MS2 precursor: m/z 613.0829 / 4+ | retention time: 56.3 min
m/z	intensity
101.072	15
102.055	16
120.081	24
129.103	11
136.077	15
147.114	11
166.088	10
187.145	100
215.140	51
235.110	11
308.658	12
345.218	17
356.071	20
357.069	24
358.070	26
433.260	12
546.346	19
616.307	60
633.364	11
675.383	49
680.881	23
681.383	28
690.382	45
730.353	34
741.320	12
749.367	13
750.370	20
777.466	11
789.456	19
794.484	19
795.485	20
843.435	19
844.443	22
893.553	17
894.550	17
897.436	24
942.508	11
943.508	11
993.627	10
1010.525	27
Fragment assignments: 147.114 -> y1+ | 345.218 -> y3+ | 215.140 -> y6+++ | 680.881 -> y12++ | 433.260 -> b3+ | 546.346 -> b4+ | 675.383 -> b5+ | 129.103 -> y1-H2O+ | 942.508 -> b8-H2O+ | 943.508 -> b8-NH3+ | 844.443 -> b14-H2O++ | 101.072 -> Imm-Q | 102.055 -> Imm-E | 136.077 -> Imm-Y | 681.383 -> y12++ M+1
Proposed peptide: RLYLELN(+0.98)GEPLQDYTLGKPTK
Posterior probability: 0.55
Also possible: none of these, 0.45

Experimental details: This one is from Saccharomyces cerevisiae. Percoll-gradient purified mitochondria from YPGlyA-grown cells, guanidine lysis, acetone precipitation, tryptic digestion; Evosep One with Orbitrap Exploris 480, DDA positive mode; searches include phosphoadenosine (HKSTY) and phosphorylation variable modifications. The sample: material: mitochondria; genotype: wild type; method: Orbitrap Exploris 480, DDA positive mode. The protein sample was treated with trypsin for digestion. Fragmentation mode: HCD.